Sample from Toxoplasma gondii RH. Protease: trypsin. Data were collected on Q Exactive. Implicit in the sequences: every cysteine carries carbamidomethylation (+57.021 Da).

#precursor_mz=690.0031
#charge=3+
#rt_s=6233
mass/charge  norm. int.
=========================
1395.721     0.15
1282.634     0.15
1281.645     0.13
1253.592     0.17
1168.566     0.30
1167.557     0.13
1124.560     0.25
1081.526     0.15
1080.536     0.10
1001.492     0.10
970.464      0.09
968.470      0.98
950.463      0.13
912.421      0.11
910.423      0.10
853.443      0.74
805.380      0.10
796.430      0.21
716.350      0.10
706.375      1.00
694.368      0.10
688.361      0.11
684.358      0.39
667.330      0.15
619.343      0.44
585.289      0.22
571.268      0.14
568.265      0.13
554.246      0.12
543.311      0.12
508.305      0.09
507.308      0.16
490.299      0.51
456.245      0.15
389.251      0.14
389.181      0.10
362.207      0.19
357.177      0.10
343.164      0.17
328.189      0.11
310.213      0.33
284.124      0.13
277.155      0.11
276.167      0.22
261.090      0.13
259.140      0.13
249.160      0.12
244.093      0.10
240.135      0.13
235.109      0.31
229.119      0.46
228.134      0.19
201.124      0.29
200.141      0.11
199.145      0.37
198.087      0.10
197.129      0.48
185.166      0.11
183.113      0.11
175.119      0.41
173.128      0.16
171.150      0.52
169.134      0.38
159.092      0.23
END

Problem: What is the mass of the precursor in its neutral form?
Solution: 2066.987 Da. Working: subtract the proton mass 1.00728 from the m/z, then multiply by 3.

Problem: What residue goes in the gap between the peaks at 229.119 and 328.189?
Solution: The observed gap, 99.070, agrees with the residue mass of valine (V), 99.068.

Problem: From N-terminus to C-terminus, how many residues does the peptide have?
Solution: 18 residues long.

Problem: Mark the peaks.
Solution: 706.375: y6+ | 968.470: y8+ | 853.443: y7+ | 490.299: y4+ | 229.119: b2+ | 619.343: y5+ | 175.119: y1+ | 684.358: b6+ | 235.109: int. FS | 201.124: a2+ | 1124.560: y10+ | 276.167: y2+ | 228.134: int. NL | 343.164: int. VEN | 1253.592: y11+ | 456.245: int. VENL | 667.330: b6-NH3+ | 389.251: y3+ | 571.268: b5+ | 261.090: int. ME | 259.140: y2-NH3+ | 950.463: y8-H2O+ | 554.246: b5-NH3+ | 688.361: y6-H2O+ | 328.189: b3+ | 200.141: int. NL-CO | 244.093: int. EN | 357.177: int. ENL

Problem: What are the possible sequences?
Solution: VEVENLMEGVDFSETLTR (very high)
Further peaks fit a co-eluting peptide: VVYLPVLLSGIQCDGFKR (3+, m/z 688.72): 199.145: b2+ | 362.207: b3+ | 507.308: y4+ | 910.423: y7+ | 1167.557: y10+